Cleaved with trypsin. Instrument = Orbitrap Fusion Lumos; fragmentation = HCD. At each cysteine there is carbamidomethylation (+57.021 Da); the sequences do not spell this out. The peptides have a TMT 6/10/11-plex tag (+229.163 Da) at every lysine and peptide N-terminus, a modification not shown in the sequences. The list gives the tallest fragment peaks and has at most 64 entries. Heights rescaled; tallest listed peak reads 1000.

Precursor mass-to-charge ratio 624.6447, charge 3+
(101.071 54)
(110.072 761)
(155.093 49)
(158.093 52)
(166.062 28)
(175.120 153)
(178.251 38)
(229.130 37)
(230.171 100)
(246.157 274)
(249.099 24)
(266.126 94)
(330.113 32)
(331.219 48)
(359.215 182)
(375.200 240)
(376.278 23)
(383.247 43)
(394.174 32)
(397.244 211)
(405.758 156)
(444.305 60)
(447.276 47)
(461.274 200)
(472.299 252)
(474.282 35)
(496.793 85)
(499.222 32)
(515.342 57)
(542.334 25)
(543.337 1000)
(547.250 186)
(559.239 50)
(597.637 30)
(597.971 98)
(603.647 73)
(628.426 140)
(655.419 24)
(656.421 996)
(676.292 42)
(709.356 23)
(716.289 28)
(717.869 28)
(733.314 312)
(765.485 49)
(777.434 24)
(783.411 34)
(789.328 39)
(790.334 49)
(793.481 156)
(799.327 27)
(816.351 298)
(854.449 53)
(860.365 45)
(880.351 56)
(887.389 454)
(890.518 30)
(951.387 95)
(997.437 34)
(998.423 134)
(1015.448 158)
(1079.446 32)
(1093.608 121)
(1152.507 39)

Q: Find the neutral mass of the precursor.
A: 1870.912 Da, where the mass equals 3 times (m/z − 1.00728).

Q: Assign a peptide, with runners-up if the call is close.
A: EIAIHQAM[Oxidation]GEGDEAR
Match confidence: high

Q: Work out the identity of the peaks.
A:
543.337	b_3
656.421	b_4
110.072	H immonium
887.389	y_9-CH4SO
733.314	y_7
816.351	y_8-CH4SO
246.157	y_2
472.299	b_2
375.200	y_3
397.244	b_5++
461.274	b_6++
547.250	y_5
359.215	b_1
1015.448	y_10-CH4SO
793.481	b_5
175.120	y_1
628.426	a_4
230.171	intact tag
951.387	y_9
266.126	int(HQ)
496.793	b_7++
444.305	a_2
515.342	a_3
880.351	y_8
101.071	Q immonium
158.093	y_1-NH3
765.485	a_5
331.219	a_1
676.292	y_6
1152.507	y_11-CH4SO
229.130	y_2-NH3
1079.446	y_10
716.289	y_7-NH3

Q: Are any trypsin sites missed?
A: Zero missed sites.

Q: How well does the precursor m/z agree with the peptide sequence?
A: The calculated m/z equals 624.6421; accordingly, the error equals +4.1 ppm.

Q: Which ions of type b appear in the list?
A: b1, b2, b3, b4, b5, b6 and b7.